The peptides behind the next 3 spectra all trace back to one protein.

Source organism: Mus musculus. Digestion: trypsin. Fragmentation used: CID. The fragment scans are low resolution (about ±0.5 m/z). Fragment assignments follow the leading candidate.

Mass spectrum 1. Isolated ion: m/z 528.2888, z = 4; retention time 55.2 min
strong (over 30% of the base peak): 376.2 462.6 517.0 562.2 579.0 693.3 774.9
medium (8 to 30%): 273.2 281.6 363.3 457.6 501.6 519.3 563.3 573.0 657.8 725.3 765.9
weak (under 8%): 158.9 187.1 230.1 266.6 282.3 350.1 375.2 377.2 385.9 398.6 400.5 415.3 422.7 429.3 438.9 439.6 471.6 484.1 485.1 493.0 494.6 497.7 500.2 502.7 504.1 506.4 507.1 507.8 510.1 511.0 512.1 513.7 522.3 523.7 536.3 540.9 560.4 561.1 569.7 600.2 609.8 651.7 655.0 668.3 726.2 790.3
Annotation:
  376.2 y(1) +K(+229.16)
  562.2 y(2) +W
  281.6 y(2)++
  725.3 y(3) +Y
  363.3 y(3)++
  536.3 b(7)++
  657.8 b(9)++ +QD
  693.3 b(10)++ +A
  774.9 b(11)++ +Y
  765.9 b(11)-H2O++
  158.9 imm(W)
  377.2 y(1) M+1
  563.3 y(2) M+1
  726.2 y(3) M+1
Suggested sequence: (+229.16)-DRDITLQQDAYWK(+229.16)
Reliability: very strong, 99%

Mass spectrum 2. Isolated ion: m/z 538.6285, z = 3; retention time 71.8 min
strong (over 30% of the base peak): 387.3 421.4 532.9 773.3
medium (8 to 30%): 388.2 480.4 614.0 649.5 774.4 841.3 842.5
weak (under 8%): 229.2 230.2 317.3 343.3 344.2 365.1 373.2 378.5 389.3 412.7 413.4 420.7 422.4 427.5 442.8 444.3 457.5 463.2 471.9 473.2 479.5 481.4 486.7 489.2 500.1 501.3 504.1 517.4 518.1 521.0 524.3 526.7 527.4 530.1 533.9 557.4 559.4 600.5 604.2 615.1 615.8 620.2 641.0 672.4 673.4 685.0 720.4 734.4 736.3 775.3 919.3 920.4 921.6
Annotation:
  317.3 y(3) +AAR
  841.3 y(8)
  421.4 y(8)++
  471.9 y(9)++ +T
  559.4 b(3) +(+229.16)-EAE
  672.4 b(4) +L
  773.3 b(5) +T
  387.3 b(5)++
  557.4 b(8)++ +PEN
  614.0 b(9)++ +I
  649.5 b(10)++ +A
  685.0 b(11)++ +A
  720.4 b(12)++ +A
  532.9 precursor-H2O+++
  673.4 b(4) M+1
  774.4 b(5) M+1
Suggested sequence: (+229.16)-EAELTPENIAAAR
Reliability: very strong, 99%

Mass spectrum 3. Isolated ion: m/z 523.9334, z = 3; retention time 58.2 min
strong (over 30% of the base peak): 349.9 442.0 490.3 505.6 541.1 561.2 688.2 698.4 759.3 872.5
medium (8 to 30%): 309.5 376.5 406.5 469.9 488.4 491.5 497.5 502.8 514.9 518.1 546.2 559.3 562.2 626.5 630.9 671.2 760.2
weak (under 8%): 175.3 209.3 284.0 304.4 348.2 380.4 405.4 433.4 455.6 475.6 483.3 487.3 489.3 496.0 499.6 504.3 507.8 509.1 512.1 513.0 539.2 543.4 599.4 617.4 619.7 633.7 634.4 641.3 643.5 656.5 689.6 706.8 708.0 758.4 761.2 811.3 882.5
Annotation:
  175.3 y(1) +R
  304.4 y(2) +E
  490.3 y(3) +W
  561.2 y(4) +A
  349.9 y(5)++ +H
  406.5 y(6)++ +L
  882.5 y(7) +A
  442.0 y(7)++
  488.4 b(2) +(+229.16)-EE
  559.3 b(3) +A
  688.2 b(4) +E
  759.3 b(5) +A
  380.4 b(5)++
  872.5 b(6) +L
  505.6 b(7)++ +H
  541.1 b(8)++ +A
  698.4 y(5) or b(10)++
  518.1 precursor-H2O+++
  562.2 y(4) M+1
  760.2 b(5) M+1
Suggested sequence: (+229.16)-EEAEALHAWER
Reliability: very strong, 99%

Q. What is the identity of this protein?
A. Microtubule-associated protein 1A (Map1a, Q9QYR6).